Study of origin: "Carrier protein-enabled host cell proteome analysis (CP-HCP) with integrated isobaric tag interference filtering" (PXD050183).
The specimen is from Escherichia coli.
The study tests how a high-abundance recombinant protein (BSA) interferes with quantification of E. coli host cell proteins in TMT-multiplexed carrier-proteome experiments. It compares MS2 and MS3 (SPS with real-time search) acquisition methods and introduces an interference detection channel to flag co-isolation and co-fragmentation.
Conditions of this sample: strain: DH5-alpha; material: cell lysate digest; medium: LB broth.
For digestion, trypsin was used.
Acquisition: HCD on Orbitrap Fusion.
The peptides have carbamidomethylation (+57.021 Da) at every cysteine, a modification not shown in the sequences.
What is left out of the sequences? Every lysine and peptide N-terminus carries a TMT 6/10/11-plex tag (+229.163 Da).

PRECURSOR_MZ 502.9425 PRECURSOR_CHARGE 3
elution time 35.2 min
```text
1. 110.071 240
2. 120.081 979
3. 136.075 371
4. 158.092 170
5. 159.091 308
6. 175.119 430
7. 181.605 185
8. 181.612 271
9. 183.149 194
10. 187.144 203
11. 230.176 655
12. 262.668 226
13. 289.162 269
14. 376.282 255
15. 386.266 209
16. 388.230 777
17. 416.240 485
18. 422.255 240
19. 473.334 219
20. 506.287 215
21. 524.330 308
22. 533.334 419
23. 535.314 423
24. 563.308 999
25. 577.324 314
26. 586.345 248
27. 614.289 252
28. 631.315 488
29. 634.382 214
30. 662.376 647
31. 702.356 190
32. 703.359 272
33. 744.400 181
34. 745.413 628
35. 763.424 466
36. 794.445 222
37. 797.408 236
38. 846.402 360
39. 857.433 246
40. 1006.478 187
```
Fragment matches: 175.119 is y1, 524.330 is y4, 262.668 is y4 2+, 506.287 is b2, 577.324 is b3, 797.408 is b5, 158.092 is y1-NH3, 110.071 is immonium H, 120.081 is immonium F, 136.075 is immonium Y, 159.091 is immonium W
Interpretation: FEAYGWHVIR
Conf.: 0.98
Error: +4.9 ppm
Matched intensity: 27%
From protein: Transketolase 1 (tktA, P27302)
Position in protein: 205-214